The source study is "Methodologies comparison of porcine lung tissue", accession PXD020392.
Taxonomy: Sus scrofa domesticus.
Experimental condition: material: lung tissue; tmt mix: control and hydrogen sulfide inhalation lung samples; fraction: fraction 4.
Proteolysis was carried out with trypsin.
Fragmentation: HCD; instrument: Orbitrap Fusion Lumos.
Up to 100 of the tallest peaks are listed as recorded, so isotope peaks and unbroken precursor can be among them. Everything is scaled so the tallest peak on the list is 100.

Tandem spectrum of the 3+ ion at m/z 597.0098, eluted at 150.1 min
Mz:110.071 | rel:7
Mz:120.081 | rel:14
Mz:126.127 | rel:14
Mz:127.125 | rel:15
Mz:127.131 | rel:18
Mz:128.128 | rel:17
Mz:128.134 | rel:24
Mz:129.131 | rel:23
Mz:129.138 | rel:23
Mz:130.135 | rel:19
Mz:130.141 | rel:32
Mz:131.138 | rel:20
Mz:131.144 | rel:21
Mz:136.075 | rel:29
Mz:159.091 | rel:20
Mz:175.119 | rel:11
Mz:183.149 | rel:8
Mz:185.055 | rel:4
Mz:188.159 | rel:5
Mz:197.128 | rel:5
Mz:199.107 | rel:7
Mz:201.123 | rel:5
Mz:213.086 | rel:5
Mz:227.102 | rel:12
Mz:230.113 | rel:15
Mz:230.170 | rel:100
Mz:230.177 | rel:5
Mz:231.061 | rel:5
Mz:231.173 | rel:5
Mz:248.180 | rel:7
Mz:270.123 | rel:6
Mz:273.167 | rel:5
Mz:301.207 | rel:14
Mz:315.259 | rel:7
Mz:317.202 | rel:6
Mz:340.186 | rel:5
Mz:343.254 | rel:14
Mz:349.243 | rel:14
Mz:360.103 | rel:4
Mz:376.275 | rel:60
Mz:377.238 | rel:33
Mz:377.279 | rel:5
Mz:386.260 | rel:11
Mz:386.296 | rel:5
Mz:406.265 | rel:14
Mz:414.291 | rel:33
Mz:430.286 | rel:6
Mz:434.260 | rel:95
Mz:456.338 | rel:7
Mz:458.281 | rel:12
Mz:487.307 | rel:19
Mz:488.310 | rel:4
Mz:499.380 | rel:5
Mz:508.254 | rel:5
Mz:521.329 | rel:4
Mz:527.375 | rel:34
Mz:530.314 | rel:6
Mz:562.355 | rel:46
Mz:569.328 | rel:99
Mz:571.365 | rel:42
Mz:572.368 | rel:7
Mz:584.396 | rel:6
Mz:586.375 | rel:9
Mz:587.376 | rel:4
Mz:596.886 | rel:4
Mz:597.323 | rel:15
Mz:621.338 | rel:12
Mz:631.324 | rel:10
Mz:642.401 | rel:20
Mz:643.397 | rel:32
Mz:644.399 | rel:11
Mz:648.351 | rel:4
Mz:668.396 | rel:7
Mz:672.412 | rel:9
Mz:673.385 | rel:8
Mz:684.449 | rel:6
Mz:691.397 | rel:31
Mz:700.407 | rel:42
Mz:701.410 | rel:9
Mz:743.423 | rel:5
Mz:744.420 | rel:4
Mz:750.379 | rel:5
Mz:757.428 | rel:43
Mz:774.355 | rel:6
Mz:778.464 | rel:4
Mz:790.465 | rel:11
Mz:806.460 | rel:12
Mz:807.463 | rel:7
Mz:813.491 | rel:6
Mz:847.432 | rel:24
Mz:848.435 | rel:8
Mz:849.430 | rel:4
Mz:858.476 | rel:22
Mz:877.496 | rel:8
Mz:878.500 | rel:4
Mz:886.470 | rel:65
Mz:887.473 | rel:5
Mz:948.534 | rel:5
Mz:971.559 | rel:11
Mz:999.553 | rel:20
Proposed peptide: [TMT6plex]-ALIN[Deamidated]DELVEWK[TMT6plex]
Conf.: 0.99
Modified residues: a TMT 6/10/11-plex tag on the N-terminus, deamidation on N4 and a TMT 6/10/11-plex tag on K11
Molecular formula: C77[13C]8H135N15[15N]2O24
Matched intensity: 49%
Bonds covered: 10 of 10
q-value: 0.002
Explained peaks: 126.127 is tag reporter | 127.125 is tag reporter | 127.131 is tag reporter | 128.128 is tag reporter | 128.134 is tag reporter | 129.131 is tag reporter | 129.138 is tag reporter | 130.135 is tag reporter | 130.141 is tag reporter | 131.138 is tag reporter | 131.144 is tag reporter | 159.091 is immonium W | 230.170 is whole tag | 231.173 is whole tag 13C | 273.167 is y2-NH3++ | 301.207 is b1+ | 360.103 is int(N[Deamidated]DE) | 376.275 is y1+ | 377.279 is y1+ 13C | 386.296 is a2+ | 414.291 is b2+ | 499.380 is a3+ | 527.375 is b3+ | 562.355 is y2+ | 642.401 is b4+ | 673.385 is y3-H2O+ | 691.397 is y3+ | 757.428 is b5+ | 790.465 is y4+ | 858.476 is a6+ | 886.470 is b6+ | 887.473 is b6+ 13C | 971.559 is a7+ | 999.553 is b7+